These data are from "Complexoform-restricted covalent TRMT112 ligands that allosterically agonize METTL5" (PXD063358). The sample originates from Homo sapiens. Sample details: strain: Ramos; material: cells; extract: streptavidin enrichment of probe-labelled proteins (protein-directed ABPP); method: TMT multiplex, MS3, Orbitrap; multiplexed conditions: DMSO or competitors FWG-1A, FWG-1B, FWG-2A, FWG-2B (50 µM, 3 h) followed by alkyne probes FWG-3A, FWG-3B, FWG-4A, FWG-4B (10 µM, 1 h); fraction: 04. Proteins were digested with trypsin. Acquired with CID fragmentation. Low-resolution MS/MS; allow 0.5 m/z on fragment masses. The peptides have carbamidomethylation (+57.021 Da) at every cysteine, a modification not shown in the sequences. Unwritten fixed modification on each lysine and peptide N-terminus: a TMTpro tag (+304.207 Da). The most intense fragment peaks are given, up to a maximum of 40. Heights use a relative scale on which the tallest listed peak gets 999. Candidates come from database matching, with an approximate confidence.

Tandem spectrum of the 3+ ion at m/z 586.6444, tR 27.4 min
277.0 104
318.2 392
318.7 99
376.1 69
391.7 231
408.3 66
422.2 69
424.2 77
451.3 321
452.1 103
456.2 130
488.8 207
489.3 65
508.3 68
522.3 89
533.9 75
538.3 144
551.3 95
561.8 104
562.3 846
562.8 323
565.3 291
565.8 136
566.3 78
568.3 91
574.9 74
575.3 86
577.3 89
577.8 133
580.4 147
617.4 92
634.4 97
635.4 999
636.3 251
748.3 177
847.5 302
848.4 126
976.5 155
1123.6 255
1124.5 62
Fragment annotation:
y3^2 318.2
y4^2 391.7
b5^2 424.2
y1 451.3
y1+i 452.1
y5^2 456.2
b6^2 488.8
y2 538.3
b7^2 562.3
y3-18 617.4
y3 635.4
y3+i 636.3
b4 748.3
b5 847.5
b5+i 848.4
b6 976.5
b7 1123.6
b7+i 1124.5
Candidate: GQEEVEM(+15.99)PSK
Match confidence: 0.99
Modified residues: oxidation on M7; Monoisotopic mass: 1756.9162 Da; Intensity explained: 67%; Cleavages seen: 6 of 9; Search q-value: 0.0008; Taxon: Homo sapiens